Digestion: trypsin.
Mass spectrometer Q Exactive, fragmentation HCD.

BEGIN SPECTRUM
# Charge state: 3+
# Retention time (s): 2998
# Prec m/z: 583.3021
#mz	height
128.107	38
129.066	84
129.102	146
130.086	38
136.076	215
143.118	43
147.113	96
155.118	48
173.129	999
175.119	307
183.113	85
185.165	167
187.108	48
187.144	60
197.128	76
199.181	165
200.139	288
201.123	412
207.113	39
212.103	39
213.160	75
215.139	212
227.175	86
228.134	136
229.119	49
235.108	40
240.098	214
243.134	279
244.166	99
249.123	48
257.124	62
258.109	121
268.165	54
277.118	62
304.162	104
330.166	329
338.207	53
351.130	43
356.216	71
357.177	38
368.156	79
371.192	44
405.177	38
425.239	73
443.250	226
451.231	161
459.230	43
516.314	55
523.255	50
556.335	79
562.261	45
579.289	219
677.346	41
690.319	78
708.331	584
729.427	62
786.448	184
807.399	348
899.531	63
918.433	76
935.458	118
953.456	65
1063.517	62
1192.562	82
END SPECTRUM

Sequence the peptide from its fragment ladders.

Taking the precursor at m/z 583.3021 with its charge of 3+, we get a neutral mass of 1746.884 Da.

y series | from C-terminus | start H2O + H+ (19.018):
y1 175.119: +156.101 = R
y2 304.162: +129.043 = E
y3 451.231: +147.069 = F
y4 579.289: +128.058 = Q
y5 708.331: +129.042 = E
y6 807.399: +99.068 = V
y7 935.458: +128.059 = Q
y8 1063.517: +128.059 = Q
y9 1192.562: +129.045 = E
From the end of the y ladder to the whole peptide (MH+): 555.33 = unidentified residues

b series, reading in from the N-terminus, initial value a proton (1.007):
b2 201.123: +200.116 = maybe L/I + S, or T + V; order not shown
b3 330.166: +129.043 = E
b4 443.250: +113.084 = L/I
b5 556.335: +113.085 = L/I

Sequence with mass gaps: {200.116}ELLEQQVEQFER. Mass does not tell L from I, so L stands for either.

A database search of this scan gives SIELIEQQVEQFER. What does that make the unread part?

200.116 Da is SI, whose residues add up to 200.116.
The peptide's calculated mass is 1746.879 Da.

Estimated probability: 0.99
Peak assignments: 175.119 -> y1 +R | 304.162 -> y2 +E | 451.231 -> y3 +F | 579.289 -> y4 +Q | 708.331 -> y5 +E | 807.399 -> y6 +V | 935.458 -> y7 +Q | 1063.517 -> y8 +Q | 1192.562 -> y9 +E | 201.123 -> b2 +SI | 330.166 -> b3 +E | 443.250 -> b4 +L | 556.335 -> b5 +I | 562.261 -> y4-17 | 690.319 -> y5-18 | 918.433 -> y7-17 | 459.230 -> y7-18^2+ | 523.255 -> y8-18^2+ | 183.113 -> b2-18 | 425.239 -> b4-18 | 173.129 -> a2 | 199.181 -> int(LI-28) | 200.139 -> int(QV-28) | 215.139 -> int(IE-28) | 227.175 -> int(LI) | 228.134 -> int(QV) | 229.119 -> int(VE) | 240.098 -> int(EQ-18) | 243.134 -> int(IE) | 249.123 -> int(FE-28) | 257.124 -> int(QQ) | 258.109 -> int(EQ) | 277.118 -> int(FE) | 338.207 -> int(IEL-18) | 356.216 -> int(IEL) | 357.177 -> int(QVE) | 371.192 -> int(IEQ) | 405.177 -> int(EQF)